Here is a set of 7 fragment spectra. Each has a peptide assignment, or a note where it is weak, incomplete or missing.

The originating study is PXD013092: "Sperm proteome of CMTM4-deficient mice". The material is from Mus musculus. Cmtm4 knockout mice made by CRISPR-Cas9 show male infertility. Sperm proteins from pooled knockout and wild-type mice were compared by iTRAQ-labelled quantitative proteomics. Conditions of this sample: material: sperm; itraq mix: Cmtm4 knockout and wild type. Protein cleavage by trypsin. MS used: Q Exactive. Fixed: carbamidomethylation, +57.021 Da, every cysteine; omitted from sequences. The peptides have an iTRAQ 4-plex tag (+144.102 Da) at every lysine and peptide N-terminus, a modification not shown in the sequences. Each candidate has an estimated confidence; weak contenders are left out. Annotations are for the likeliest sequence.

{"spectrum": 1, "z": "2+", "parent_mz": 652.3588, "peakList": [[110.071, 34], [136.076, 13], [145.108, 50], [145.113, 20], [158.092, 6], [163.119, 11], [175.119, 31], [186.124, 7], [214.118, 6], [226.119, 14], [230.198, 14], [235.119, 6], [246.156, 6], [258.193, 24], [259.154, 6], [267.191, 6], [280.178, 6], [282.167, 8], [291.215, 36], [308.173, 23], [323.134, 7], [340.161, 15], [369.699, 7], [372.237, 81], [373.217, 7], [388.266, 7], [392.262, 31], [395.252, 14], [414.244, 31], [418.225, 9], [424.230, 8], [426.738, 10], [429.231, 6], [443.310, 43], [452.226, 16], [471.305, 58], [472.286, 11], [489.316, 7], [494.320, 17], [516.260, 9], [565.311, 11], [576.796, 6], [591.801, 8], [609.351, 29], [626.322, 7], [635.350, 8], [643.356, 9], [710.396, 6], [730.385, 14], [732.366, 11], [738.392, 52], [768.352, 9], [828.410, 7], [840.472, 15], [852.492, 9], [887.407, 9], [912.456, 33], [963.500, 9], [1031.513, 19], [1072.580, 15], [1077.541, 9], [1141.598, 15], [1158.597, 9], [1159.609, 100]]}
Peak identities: [(291.215, "y1+ +K"), (392.262, "y2+ +T"), (626.322, "y4+ +PD(na)"), (852.492, "y6+ +LL"), (1072.580, "y8+ +GY"), (452.226, "b3+ +SGY"), (565.311, "b4+ +L"), (912.456, "b7+ +LPD(na)"), (424.230, "a3+"), (643.356, "precursor-H2O++"), (136.076, "immonium Y"), (145.108, "cleaved tag")]
ID: SGYLLPDTK + a sodium ion in place of a proton (+21.982 Da) (site open) [90%]
Organism: Mus musculus

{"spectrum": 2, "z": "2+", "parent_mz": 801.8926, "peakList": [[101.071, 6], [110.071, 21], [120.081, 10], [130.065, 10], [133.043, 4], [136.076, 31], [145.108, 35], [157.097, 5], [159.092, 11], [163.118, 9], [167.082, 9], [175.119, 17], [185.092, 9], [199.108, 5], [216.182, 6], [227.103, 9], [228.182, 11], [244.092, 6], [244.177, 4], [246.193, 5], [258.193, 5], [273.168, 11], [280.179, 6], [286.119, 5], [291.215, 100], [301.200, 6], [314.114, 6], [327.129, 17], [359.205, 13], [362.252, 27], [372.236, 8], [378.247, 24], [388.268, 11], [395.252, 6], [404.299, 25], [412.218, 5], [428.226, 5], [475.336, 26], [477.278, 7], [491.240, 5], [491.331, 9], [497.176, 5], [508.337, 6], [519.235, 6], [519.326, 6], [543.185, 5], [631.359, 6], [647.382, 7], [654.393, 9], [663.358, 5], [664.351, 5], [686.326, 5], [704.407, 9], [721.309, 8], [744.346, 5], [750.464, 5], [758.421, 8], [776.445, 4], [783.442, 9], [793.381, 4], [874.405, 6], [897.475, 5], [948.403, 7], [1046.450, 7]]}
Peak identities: [(291.215, "y1+ +K"), (378.247, "y2+ +S"), (491.331, "y3+ +L"), (654.393, "y4+ +Y"), (783.442, "y5+ +E"), (897.475, "y6+ +N"), (244.177, "b1+ +V"), (359.205, "b2+ +D"), (519.235, "b3+ +C"), (948.403, "b6+ +WNE"), (216.182, "a1+"), (491.240, "a3+"), (133.043, "immonium C(cam)"), (136.076, "immonium Y"), (159.092, "immonium W"), (145.108, "cleaved tag")]
ID: VDCWNEYLSK as its M+1 isotope [90%]
Molecular formula: C66[13C]6H108N16[15N]2O21S; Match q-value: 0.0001; Organism: Mus musculus; Residues the ladder does not order: none

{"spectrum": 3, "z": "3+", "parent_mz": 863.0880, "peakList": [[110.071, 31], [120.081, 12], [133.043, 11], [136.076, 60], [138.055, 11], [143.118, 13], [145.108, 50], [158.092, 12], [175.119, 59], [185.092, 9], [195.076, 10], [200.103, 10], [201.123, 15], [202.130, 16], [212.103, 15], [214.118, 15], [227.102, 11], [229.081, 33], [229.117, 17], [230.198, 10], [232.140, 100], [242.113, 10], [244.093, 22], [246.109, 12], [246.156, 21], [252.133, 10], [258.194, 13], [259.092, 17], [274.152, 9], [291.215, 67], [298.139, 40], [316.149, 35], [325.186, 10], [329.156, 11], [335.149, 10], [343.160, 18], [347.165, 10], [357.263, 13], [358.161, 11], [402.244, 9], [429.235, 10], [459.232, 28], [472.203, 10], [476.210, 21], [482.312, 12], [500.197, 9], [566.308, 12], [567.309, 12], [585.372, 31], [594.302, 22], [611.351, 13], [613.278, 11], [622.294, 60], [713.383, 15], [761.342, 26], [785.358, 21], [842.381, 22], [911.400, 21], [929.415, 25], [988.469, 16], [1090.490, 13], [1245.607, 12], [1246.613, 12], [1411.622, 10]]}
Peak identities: [(175.119, "y1+ +R"), (232.140, "y2+ +G"), (347.165, "y3+ +N(deam)"), (476.210, "y4+ +E"), (761.342, "y7+ +GLD"), (988.469, "y9+ +NL"), (1245.607, "y12+ +GTV"), (274.152, "b1+ +E"), (459.232, "b3+ +AN"), (622.294, "b4+ +Y"), (785.358, "b5+ +Y"), (842.381, "b6+ +G"), (929.415, "b7+ +S"), (158.092, "y1-NH3+"), (329.156, "y3-H2O+"), (911.400, "b7-H2O+"), (246.156, "a1+"), (594.302, "a4+"), (358.161, "internal-LDE"), (136.076, "immonium Y"), (145.108, "cleaved tag"), (1246.613, "y12+ iso1")]
ID: EANYYGSLTQAGTVNLGLDEN(deam)GR [99%]
Molecular formula: C107[13C]3H171N30[15N]O41; Precursor mass error: +3.9 ppm; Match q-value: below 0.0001; Organism: Mus musculus; Residues the ladder does not order: A2-N3, L8-A11, G12-V14, N15-L16, G17-D19

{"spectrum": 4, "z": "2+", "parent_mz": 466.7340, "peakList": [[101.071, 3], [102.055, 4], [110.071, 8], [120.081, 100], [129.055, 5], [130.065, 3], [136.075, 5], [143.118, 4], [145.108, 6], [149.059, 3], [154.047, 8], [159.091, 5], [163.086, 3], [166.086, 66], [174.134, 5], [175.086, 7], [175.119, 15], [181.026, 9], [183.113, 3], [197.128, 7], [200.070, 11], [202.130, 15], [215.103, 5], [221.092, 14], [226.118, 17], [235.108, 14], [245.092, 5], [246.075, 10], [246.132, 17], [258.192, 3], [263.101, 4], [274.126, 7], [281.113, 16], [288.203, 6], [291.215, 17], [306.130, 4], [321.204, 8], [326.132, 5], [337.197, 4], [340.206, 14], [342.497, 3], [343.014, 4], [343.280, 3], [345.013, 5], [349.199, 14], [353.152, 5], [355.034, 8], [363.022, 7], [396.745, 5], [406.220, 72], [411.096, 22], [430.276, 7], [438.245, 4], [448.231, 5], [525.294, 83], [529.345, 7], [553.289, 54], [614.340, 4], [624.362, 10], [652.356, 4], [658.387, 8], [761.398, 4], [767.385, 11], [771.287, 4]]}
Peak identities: [(166.086, "y1+ +F"), (281.113, "y2+ +D"), (202.130, "b1+ +G"), (349.199, "b2+ +F"), (406.220, "b3+ +G"), (553.289, "b4+ +F"), (652.356, "b5+ +V"), (767.385, "b6+ +D"), (263.101, "y2-H2O+"), (174.134, "a1+"), (321.204, "a2+"), (525.294, "a4+"), (624.362, "a5+"), (215.103, "internal-VD"), (120.081, "immonium F"), (145.108, "cleaved tag")]
ID: GFGFVDF [98%]
Molecular formula: C44[13C]3H61N8[15N]O11; Precursor mass error: -2.9 ppm; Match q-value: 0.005; Cleavage: one end was not made by the enzyme; Residues the ladder does not order: none

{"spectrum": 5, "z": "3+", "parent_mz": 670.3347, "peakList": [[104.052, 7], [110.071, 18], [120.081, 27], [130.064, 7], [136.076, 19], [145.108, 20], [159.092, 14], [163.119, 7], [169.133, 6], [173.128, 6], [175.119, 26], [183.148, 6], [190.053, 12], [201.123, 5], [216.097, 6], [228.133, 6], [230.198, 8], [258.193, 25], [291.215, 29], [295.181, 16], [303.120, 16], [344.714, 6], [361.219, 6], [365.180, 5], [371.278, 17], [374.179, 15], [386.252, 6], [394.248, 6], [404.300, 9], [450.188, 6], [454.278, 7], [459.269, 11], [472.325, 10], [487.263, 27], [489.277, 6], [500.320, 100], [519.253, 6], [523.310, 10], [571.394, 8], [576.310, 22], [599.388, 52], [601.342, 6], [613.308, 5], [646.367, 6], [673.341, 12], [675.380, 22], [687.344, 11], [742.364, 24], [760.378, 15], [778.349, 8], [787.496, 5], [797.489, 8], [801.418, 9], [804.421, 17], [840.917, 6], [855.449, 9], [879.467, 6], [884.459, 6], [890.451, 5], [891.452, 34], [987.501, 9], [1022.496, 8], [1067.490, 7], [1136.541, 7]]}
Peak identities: [(175.119, "y1+ +R"), (361.219, "y3+ +VS"), (489.277, "y4+ +Q"), (576.310, "y5+ +S"), (675.380, "y6+ +V"), (804.421, "y7+ +E"), (891.452, "y8+ +S"), (1022.496, "y9+ +M"), (1136.541, "y10+ +N"), (374.179, "b2+ +N(deam)N"), (487.263, "b3+ +I"), (673.341, "b4+ +W"), (760.378, "b5+ +S"), (987.501, "b7+ +IN"), (742.364, "b5-H2O+"), (855.449, "b6-H2O+"), (459.269, "a3+"), (104.052, "immonium M"), (159.092, "immonium W"), (145.108, "cleaved tag")]
ID: N(deam)NIWSINMSEVSQVSR [55%]; else NN(deam)IWSINMSEVSQVSR [45%]
The site of the modification is ambiguous.
Organism: Mus musculus

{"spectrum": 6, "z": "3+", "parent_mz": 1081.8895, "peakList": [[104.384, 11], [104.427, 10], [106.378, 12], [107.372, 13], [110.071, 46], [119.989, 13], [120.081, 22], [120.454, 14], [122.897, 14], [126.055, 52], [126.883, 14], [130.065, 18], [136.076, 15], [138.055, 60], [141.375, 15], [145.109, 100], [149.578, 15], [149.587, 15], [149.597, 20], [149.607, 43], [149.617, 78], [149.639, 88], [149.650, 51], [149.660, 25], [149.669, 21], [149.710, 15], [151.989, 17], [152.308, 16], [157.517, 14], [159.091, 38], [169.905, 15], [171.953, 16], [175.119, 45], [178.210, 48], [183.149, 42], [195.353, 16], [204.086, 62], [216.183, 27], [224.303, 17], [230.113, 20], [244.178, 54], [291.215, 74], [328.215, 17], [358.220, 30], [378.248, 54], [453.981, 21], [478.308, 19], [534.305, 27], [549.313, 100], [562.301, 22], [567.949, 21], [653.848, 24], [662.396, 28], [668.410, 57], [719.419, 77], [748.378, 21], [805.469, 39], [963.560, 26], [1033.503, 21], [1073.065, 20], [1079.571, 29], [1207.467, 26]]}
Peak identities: [(291.215, "y1+ +K"), (378.248, "y2+ +S"), (549.313, "y4+ +GN"), (662.396, "y5+ +L"), (719.419, "y6+ +G"), (1079.571, "y9+ +SCI"), (244.178, "b1+ +V"), (668.410, "b5+"), (805.469, "b6+ +H"), (216.183, "a1+"), (562.301, "internal-PVLDH"), (748.378, "internal-PVLDHW"), (110.071, "immonium H"), (159.091, "immonium W"), (145.109, "cleaved tag")]
ID: VPVLDHWWQTETGSPITASCIGLGNSK as its M+2 isotope [80%]; else VPVLDHWWQ(deam)TETGSPITASCIGLGNSK as its M+1 isotope [10%]
Deamidation and a 13C precursor both add about 1 Da.
Organism: Mus musculus

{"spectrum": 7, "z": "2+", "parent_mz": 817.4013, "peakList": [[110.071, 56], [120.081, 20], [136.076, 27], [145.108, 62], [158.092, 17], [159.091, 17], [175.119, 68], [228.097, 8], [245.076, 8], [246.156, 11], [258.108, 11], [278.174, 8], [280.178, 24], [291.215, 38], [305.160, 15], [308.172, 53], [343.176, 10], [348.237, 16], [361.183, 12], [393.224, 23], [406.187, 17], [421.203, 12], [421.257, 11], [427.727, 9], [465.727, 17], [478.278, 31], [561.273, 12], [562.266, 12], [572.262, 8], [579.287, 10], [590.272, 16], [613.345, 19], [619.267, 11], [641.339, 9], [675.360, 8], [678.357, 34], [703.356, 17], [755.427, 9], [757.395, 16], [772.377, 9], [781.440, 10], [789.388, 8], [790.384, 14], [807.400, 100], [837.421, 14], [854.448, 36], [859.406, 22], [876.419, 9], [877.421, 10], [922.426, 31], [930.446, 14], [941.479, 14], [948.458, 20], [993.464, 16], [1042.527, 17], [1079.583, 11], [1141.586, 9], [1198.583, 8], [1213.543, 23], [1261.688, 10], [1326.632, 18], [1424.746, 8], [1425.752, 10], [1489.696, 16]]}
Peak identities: [(175.119, "y1+ +R"), (393.224, "y3+ +AF"), (579.287, "y5+ +GE"), (678.357, "y6+ +V"), (807.400, "y7+ +E"), (922.426, "y8+ +N(deam)"), (993.464, "y9+ +A"), (1213.543, "y11+ +GY"), (1326.632, "y12+ +L"), (308.172, "b1+ +Y"), (421.257, "b2+ +L"), (478.278, "b3+ +G"), (641.339, "b4+ +Y"), (158.092, "y1-NH3+"), (305.160, "y2-NH3+"), (561.273, "y5-H2O+"), (562.266, "y5-NH3+"), (789.388, "y7-H2O+"), (280.178, "a1+"), (613.345, "a4+"), (245.076, "internal-N(deam)E"), (258.108, "internal-GEA"), (120.081, "immonium F"), (136.076, "immonium Y"), (145.108, "cleaved tag")]
ID: YLGYAN(deam)EVGEAFR [99%]
Molecular formula: C72[13C]3H108N17[15N]O23; Precursor mass error: -1.5 ppm; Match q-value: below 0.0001; Organism: Mus musculus; Residues the ladder does not order: G9-E10, A11-F12